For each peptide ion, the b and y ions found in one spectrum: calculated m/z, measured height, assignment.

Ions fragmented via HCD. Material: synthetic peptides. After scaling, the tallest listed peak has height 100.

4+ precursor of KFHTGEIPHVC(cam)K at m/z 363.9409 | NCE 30
147.11 [20] "y1+"
272.14 [12] "y4++"
276.17 [3] "b2+"
307.14 [62] "y2+"
320.67 [54] "y5++"
347.51 [1] "y9+++"
350.67 [8] "b6++"
377.21 [9] "y6++"
393.20 [16] "y10+++"
406.21 [56] "y3+"
407.22 [14] "b7++"
413.23 [7] "b3+"
436.22 [22] "b11+++"
441.73 [2] "y7++"
442.22 [6] "y11+++"
470.24 [8] "y8++"
520.76 [5] "y9++"
524.27 [1] "b9++"
543.27 [38] "y4+"
589.29 [3] "y10++"
640.32 [100] "y5+"
700.34 [6] "b6+"
753.41 [7] "y6+"
813.43 [3] "b7+"
882.45 [3] "y7+"
939.47 [4] "y8+"

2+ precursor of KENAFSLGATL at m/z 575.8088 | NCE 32
132.10 [38] "y1+"
233.15 [100] "y2+"
258.14 [10] "b2+"
372.19 [7] "b3+"
424.22 [15] "b8++"
443.22 [11] "b4+"
510.26 [8] "b10++"
590.29 [20] "b5+"
677.33 [28] "b6+"
790.41 [25] "b7+"
847.43 [61] "b8+"
918.47 [83] "b9+"
1019.52 [18] "b10+"

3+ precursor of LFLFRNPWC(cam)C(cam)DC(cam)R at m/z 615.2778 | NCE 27
261.16 [18] "b2+"
335.15 [11] "y2+"
374.24 [2] "b3+"
385.62 [1] "y5++"
527.19 [3] "y7++"
610.21 [5] "y4+"
662.26 [5] "y9++"
735.79 [31] "y10++"
770.24 [15] "y5+"
791.46 [5] "b6+"
792.34 [100] "y11++"
865.87 [23] "y12++"
956.32 [1] "y6+"
1053.37 [2] "y7+"

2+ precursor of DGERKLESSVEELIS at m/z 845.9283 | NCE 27
219.13 [4] "y2+"
458.20 [2] "b4+"
461.26 [1] "y4+"
551.28 [2] "b10++"
586.29 [3] "b5+"
615.80 [7] "b11++"
680.32 [52] "b12++"
699.38 [4] "b6+"
736.86 [100] "b13++"
788.41 [6] "y14++"
793.41 [42] "b14++"
828.42 [9] "b7+"
915.45 [2] "b8+"
1002.49 [2] "b9+"
1101.55 [4] "b10+"
1230.60 [3] "b11+"
1359.64 [2] "b12+"
1472.72 [2] "b13+"

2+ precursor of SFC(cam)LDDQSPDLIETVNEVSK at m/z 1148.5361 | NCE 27
147.11 [4] "y1+"
234.14 [21] "y2+"
235.11 [6] "b2+"
333.21 [12] "y3+"
395.14 [37] "b3+"
462.26 [8] "y4+"
508.22 [7] "b4+"
576.30 [36] "y5+"
623.25 [12] "b5+"
675.37 [13] "y6+"
738.28 [11] "b6+"
776.41 [29] "y7+"
866.33 [10] "b7+"
905.46 [49] "y8+"
951.47 [2] "y17++"
953.37 [22] "b8+"
1018.54 [25] "y9+"
1031.49 [4] "y18++"
1131.63 [10] "y10+"
1165.45 [2] "b10+"
1246.65 [6] "y11+"
1278.53 [4] "b11+"
1343.71 [100] "y12+"
1391.61 [4] "b12+"
1430.74 [50] "y13+"
1520.66 [1] "b13+"
1558.80 [8] "y14+"
1673.82 [13] "y15+"
1788.85 [13] "y16+"
1901.93 [5] "y17+"

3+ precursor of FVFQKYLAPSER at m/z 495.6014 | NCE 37
175.12 [39] "y1+"
244.63 [25] "y4++"
247.14 [26] "b2+"
304.16 [5] "y2+"
391.19 [27] "y3+"
394.21 [3] "b3+"
482.27 [5] "y8++"
488.25 [100] "y4+"
522.27 [3] "b4+"
559.28 [48] "y5+"
650.37 [2] "b5+"
672.37 [43] "y6+"
813.43 [7] "b6+"
835.43 [47] "y7+"
963.53 [22] "y8+"
1091.58 [1] "y9+"

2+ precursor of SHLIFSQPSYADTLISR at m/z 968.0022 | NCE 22
175.12 [3] "y1+"
225.10 [19] "b2+"
262.15 [3] "y2+"
338.18 [36] "b3+"
375.24 [2] "y3+"
451.27 [38] "b4+"
589.37 [4] "y5+"
598.33 [23] "b5+"
685.37 [15] "b6+"
775.43 [3] "y7+"
813.43 [51] "b7+"
855.96 [8] "y15++"
924.49 [4] "y16++"
1122.58 [100] "y10+"
1250.64 [16] "y11+"
1337.67 [30] "y12+"
1346.64 [7] "b12+"
1484.74 [46] "y13+"
1597.82 [23] "y14+"
1710.91 [10] "y15+"
1760.89 [3] "b16+"

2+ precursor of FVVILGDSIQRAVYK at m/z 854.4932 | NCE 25
147.11 [18] "y1+"
247.14 [41] "b2+"
310.18 [83] "y2+"
346.21 [68] "b3+"
409.24 [10] "y3+"
459.30 [56] "b4+"
480.28 [7] "y4+"
568.81 [4] "y10++"
572.38 [29] "b5+"
614.86 [13] "b11++"
625.35 [19] "y11++"
629.40 [7] "b6+"
636.38 [11] "y5+"
650.37 [29] "b12++"
681.89 [34] "y12++"
699.91 [11] "b13++"
731.42 [59] "y13++"
744.43 [25] "b7+"
764.44 [11] "y6+"
780.96 [8] "y14++"
781.44 [9] "b14++"
831.46 [5] "b8+"
877.53 [7] "y7+"
964.56 [53] "y8+"
1079.58 [16] "y9+"
1136.61 [100] "y10+"
1228.70 [7] "b11+"
1249.69 [54] "y11+"
1299.74 [10] "b12+"
1362.77 [23] "y12+"
1398.81 [79] "b13+"
1461.84 [10] "y13+"
1561.87 [22] "b14+"

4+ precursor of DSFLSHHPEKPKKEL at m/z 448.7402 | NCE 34
132.10 [27] "y1+"
203.07 [34] "b2+"
307.70 [12] "y5++"
323.53 [5] "y8+++"
350.13 [4] "b3+"
369.22 [6] "y9+++"
371.74 [12] "y6++"
389.24 [17] "y3+"
414.90 [24] "y10+++"
443.91 [51] "y11+++"
481.61 [65] "y12+++"
484.79 [68] "y8++"
517.33 [5] "y4+"
530.63 [25] "y13+++"
553.32 [47] "y9++"
559.64 [4] "y14+++"
614.39 [41] "y5+"
621.85 [18] "y10++"
665.37 [100] "y11++"
721.91 [30] "y12++"
742.48 [13] "y6+"
871.52 [6] "y7+"
968.58 [41] "y8+"
1105.64 [8] "y9+"

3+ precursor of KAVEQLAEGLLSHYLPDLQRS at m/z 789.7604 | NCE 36
200.14 [10] "b2+"
262.15 [4] "y2+"
299.21 [13] "b3+"
358.19 [2] "y6++"
370.72 [1] "b7++"
390.21 [5] "y3+"
463.75 [4] "b9++"
496.26 [2] "y8++"
503.29 [46] "y4+"
520.29 [2] "b10++"
556.31 [4] "b5+"
564.79 [17] "y9++"
608.31 [7] "y10++"
618.32 [5] "y5+"
620.35 [3] "b12++"
664.85 [3] "y11++"
669.39 [7] "b6+"
688.88 [15] "b13++"
715.37 [100] "y6+"
721.39 [1] "y12++"
740.43 [5] "b7+"
749.90 [8] "y13++"
770.41 [13] "b14++"
814.43 [4] "y14++"
826.95 [6] "b15++"
828.46 [45] "y7+"
849.94 [11] "y15++"
869.47 [5] "b8+"
906.49 [9] "y16++"
926.49 [10] "b9+"
932.99 [2] "b17++"
970.52 [5] "y17++"
991.52 [39] "y8+"
1035.04 [7] "y18++"
1039.58 [11] "b10+"
1084.57 [5] "y19++"
1120.09 [3] "y20++"
1128.58 [12] "y9+"
1152.66 [5] "b11+"
1215.61 [13] "y10+"
1239.69 [8] "b12+"
1328.70 [4] "y11+"
1498.80 [2] "y13+"

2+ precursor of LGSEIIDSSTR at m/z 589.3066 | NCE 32
171.11 [19] "b2+"
175.12 [4] "y1+"
258.14 [11] "b3+"
276.17 [2] "y2+"
363.20 [5] "y3+"
387.19 [26] "b4+"
396.22 [1] "y7++"
450.23 [40] "y4+"
500.27 [7] "b5+"
565.26 [58] "y5+"
678.34 [100] "y6+"
791.43 [45] "y7+"
902.45 [3] "b9+"
920.47 [13] "y8+"
1007.50 [13] "y9+"
1064.52 [28] "y10+"

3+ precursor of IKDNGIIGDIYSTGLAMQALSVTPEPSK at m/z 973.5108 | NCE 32
147.11 [7] "y1+"
234.14 [7] "y2+"
242.19 [2] "b2+"
331.20 [100] "y3+"
357.21 [3] "b3+"
460.24 [6] "y4+"
520.29 [2] "b10++"
528.28 [11] "b5+"
557.29 [91] "y5+"
641.36 [17] "b6+"
645.34 [3] "b12++"
658.34 [68] "y6+"
724.38 [9] "b14++"
754.45 [14] "b7+"
757.41 [23] "y7+"
780.92 [3] "b15++"
811.47 [4] "b8+"
815.43 [3] "y16++"
816.44 [7] "b16++"
844.44 [64] "y8+"
926.49 [18] "b9+"
945.99 [3] "b18++"
957.53 [53] "y9+"
981.50 [6] "b19++"
1028.56 [45] "y10+"
1039.58 [13] "b10+"
1139.59 [15] "y22++"
1156.62 [23] "y11+"
1202.64 [10] "b11+"
1287.66 [21] "y12+"
1289.67 [10] "b12+"
1358.70 [16] "y13+"
1390.72 [4] "b13+"
1447.74 [10] "b14+"
1471.78 [3] "y14+"
1528.80 [2] "y15+"
1560.83 [3] "b15+"
1631.86 [6] "b16+"
1762.90 [3] "b17+"

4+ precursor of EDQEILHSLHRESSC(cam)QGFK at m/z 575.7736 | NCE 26
147.11 [4] "y1+"
245.08 [4] "b2+"
479.23 [8] "y12+++"
524.92 [37] "y13+++"
525.59 [16] "b13+++"
549.75 [4] "y9++"
562.61 [96] "y14+++"
600.31 [100] "y15+++"
618.28 [25] "y10++"
643.32 [92] "y16+++"
674.82 [8] "y11++"
686.01 [37] "y17+++"
718.34 [33] "y12++"
724.35 [27] "y18+++"
728.35 [4] "b6+"
786.87 [18] "y13++"
843.41 [8] "y14++"

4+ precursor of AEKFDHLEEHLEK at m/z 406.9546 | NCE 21
147.11 [9] "y1+"
201.09 [18] "b2+"
345.51 [18] "y8+++"
364.67 [18] "b6++"
389.24 [18] "y3+"
392.70 [9] "y6++"
412.86 [18] "b10+++"
432.88 [27] "y10+++"
449.24 [27] "y7++"
475.58 [100] "y11+++"
476.25 [36] "b4+"
493.57 [9] "b12+++"
518.59 [27] "y12+++"
618.79 [9] "b10++"
648.81 [18] "y10++"